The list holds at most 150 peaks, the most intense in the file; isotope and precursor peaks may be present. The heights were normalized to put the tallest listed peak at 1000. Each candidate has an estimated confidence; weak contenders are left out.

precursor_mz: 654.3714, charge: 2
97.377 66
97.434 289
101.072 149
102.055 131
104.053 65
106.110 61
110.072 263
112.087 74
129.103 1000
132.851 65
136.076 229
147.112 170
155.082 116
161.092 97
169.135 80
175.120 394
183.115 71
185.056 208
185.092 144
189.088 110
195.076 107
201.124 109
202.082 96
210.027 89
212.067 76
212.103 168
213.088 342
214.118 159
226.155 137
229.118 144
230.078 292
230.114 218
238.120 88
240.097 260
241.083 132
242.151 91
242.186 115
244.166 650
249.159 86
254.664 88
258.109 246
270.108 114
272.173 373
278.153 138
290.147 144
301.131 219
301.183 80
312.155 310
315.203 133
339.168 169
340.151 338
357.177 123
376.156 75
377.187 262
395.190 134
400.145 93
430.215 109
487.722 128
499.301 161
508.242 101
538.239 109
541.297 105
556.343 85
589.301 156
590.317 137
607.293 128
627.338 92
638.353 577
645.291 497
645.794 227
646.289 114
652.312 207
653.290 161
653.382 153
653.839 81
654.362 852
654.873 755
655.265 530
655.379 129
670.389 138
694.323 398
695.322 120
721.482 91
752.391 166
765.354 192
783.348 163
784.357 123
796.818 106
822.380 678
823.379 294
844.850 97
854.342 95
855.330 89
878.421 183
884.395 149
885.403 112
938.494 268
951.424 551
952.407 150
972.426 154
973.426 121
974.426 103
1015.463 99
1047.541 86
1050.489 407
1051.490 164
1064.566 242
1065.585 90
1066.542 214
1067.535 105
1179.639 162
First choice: KLQSVNPPEAPK - confident
Chemical formula: C58H98N16O18
Monoisotopic mass: 1306.7245 Da
Bonds covered: 9 of 11
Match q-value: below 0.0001
Order not shown by the fragments: S4-V5, P8-E9
Fragment matches:
129.10  y1-H2O
244.17  y2
638.35  y6
938.49  y9
1064.57  b10
1066.54  y10
147.11  y1
752.39  y7
1179.64  y11
101.07  imm(Q)
670.39  b6
590.32  y11++
226.16  y2-H2O
315.20  y3
102.06  imm(E)
242.19  b2
541.30  y5
1047.54  b10-NH3
556.34  b5
Apparently also in the isolation window: QEVEGASTEAMR, 2+, precursor 654.30. Ions: y1 175.12, b2 258.11, b3 357.18, y6 694.32, y7 765.35, y8 822.38, y9 951.42, y10 1050.49

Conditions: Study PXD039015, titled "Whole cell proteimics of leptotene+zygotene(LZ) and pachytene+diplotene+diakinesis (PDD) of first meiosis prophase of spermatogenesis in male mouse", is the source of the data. Organism of origin: Mus musculus. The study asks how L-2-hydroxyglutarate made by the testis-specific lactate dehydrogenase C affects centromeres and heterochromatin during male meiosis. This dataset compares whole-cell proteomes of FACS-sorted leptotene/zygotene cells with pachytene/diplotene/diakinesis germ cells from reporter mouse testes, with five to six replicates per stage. The proteins underwent trypsin digestion. For these measurements the instrument was Q Exactive Plus and fragmentation was done by HCD.